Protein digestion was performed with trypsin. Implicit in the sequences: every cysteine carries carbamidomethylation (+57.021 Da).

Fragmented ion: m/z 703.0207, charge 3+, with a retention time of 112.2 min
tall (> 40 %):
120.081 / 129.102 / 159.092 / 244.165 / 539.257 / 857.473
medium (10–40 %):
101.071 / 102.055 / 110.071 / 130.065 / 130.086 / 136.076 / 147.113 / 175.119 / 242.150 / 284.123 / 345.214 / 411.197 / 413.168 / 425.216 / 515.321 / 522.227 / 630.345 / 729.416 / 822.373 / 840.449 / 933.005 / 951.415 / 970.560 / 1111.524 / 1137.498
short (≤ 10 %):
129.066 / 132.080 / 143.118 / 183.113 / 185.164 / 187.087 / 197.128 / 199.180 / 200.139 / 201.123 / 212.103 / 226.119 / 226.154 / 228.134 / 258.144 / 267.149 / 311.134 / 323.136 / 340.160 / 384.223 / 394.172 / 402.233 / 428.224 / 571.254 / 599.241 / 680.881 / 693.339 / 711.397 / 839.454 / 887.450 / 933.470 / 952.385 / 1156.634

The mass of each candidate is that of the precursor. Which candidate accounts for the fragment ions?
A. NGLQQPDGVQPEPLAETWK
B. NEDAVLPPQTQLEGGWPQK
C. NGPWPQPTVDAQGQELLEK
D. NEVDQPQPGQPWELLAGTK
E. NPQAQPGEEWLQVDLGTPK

Answer: E
Matched b and y ions by option: 1 for A, 2 for B, 1 for C, 1 for D and 17 for E.

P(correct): 0.99
Labelled peaks: Imm-Q 101.071, Imm-E 102.055, y1-H2O 129.102, y1-NH3 130.086, y1 147.113, Imm-W 159.092, internal QV-CO 200.139, b2 212.103, internal PQ 226.119, y2-H2O 226.154, internal QV 228.134, internal LQ 242.150, y2 244.165, internal PGE 284.123, b3-NH3 323.136, b3 340.160, y3 345.214, y4-H2O 384.223, b4-NH3 394.172, y4 402.233, b4 411.197, internal PGEE 413.168, internal PQAQ 425.216, y5 515.321, b5-NH3 522.227, b5 539.257, internal PGEEW 599.241, y6 630.345, y7-H2O 711.397, y7 729.416, b8 822.373, y8-H2O 839.454, y8-NH3 840.449, y8 857.473, b9 951.415, y9 970.560, b10 1137.498, y10 1156.634